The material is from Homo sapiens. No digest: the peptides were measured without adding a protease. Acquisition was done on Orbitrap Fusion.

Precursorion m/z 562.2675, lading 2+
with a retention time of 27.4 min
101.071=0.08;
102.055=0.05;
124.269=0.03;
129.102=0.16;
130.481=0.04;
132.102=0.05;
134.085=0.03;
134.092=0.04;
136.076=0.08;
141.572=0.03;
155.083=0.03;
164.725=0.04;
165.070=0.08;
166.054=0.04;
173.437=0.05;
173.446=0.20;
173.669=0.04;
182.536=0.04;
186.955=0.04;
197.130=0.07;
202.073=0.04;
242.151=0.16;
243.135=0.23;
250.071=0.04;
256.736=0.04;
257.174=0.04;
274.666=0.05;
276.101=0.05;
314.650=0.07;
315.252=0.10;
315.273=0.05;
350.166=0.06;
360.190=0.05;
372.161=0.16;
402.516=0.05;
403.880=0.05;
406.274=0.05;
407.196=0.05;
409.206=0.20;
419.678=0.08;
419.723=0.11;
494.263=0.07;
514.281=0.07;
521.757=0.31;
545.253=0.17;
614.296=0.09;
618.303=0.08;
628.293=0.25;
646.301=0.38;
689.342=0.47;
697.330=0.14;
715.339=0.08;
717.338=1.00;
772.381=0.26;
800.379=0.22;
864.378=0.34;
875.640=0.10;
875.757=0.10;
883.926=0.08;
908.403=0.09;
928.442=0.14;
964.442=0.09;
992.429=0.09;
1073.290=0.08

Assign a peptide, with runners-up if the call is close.
REMQTAM(ox)QI
Assignment confidence: high, 99%

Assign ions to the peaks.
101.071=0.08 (imm. Q);
102.055=0.05 (imm. E);
124.269=0.03 (?);
129.102=0.16 (?);
130.481=0.04 (?);
132.102=0.05 (y1);
134.085=0.03 (?);
134.092=0.04 (?);
136.076=0.08 (?);
141.572=0.03 (?);
155.083=0.03 (?);
164.725=0.04 (?);
165.070=0.08 (?);
166.054=0.04 (?);
173.437=0.05 (?);
173.446=0.20 (?);
173.669=0.04 (?);
182.536=0.04 (?);
186.955=0.04 (?);
197.130=0.07 (?);
202.073=0.04 (?);
242.151=0.16 (y2-H2O);
243.135=0.23 (y2-NH3);
250.071=0.04 (?);
256.736=0.04 (?);
257.174=0.04 (?);
274.666=0.05 (?);
276.101=0.05 (int(M(ox)Q));
314.650=0.07 (b5-H2O++);
315.252=0.10 (?);
315.273=0.05 (?);
350.166=0.06 (b6-H2O++);
360.190=0.05 (?);
372.161=0.16 (?);
402.516=0.05 (?);
403.880=0.05 (?);
406.274=0.05 (?);
407.196=0.05 (y3);
409.206=0.20 (?);
419.678=0.08 (?);
419.723=0.11 (?);
494.263=0.07 (?);
514.281=0.07 (?);
521.757=0.31 (?);
545.253=0.17 (b4);
614.296=0.09 (?);
618.303=0.08 (a5);
628.293=0.25 (b5-H2O);
646.301=0.38 (b5);
689.342=0.47 (a6);
697.330=0.14 (?);
715.339=0.08 (?);
717.338=1.00 (b6);
772.381=0.26 (?);
800.379=0.22 (b7-CH4SO);
864.378=0.34 (b7);
875.640=0.10 (?);
875.757=0.10 (?);
883.926=0.08 (?);
908.403=0.09 (?);
928.442=0.14 (?);
964.442=0.09 (a8);
992.429=0.09 (b8);
1073.290=0.08 (?)

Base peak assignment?
The peak at m/z 717.338 is assigned to b6, which represents the first 6 residues (REMQTA), charge 1+.

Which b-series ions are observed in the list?
b4, b5, b6, b7 and b8.